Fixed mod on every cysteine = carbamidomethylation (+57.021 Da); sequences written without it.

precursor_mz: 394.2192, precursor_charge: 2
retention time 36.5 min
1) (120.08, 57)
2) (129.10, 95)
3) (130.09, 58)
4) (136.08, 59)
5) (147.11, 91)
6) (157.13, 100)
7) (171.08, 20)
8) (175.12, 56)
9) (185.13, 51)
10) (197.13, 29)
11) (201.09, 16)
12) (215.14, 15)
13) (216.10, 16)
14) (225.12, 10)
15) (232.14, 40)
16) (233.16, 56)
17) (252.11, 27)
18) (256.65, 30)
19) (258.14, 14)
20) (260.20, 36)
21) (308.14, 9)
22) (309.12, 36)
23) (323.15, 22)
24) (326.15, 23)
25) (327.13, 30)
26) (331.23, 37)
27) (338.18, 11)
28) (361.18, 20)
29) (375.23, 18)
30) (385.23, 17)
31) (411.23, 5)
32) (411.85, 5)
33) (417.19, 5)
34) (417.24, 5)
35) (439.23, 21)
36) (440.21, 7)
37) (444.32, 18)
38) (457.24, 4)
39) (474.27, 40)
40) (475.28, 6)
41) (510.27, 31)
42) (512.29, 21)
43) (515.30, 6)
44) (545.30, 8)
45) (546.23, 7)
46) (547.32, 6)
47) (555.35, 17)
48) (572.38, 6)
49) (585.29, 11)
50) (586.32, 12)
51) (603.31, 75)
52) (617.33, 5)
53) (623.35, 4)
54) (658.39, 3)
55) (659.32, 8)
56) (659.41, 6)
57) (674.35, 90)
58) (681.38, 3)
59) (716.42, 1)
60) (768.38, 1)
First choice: LAELEGR
How sure: 0.98
Alternative assignments: n/a
Mods: none
Formula: C33H58N10O12
Monoisotopic mass: 786.4236 Da
Precursor error: +0.4 ppm
Explained intensity: 31%
Neutral mass: 786.424 Da
Order not fixed by the main ion series: none
Peak labels: 175.12 = y1 | 232.14 = y2 | 361.18 = y3 | 474.27 = y4 | 603.31 = y5 | 674.35 = y6 | 185.13 = b2 | 457.24 = y4-NH3 | 157.13 = a2

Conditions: Species in the dataset: Homo sapiens and Mus musculus. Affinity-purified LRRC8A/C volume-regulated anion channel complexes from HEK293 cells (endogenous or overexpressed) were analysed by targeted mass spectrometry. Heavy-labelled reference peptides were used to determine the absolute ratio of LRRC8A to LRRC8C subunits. Protein digestion was performed with trypsin. The data come from Orbitrap Exploris 480.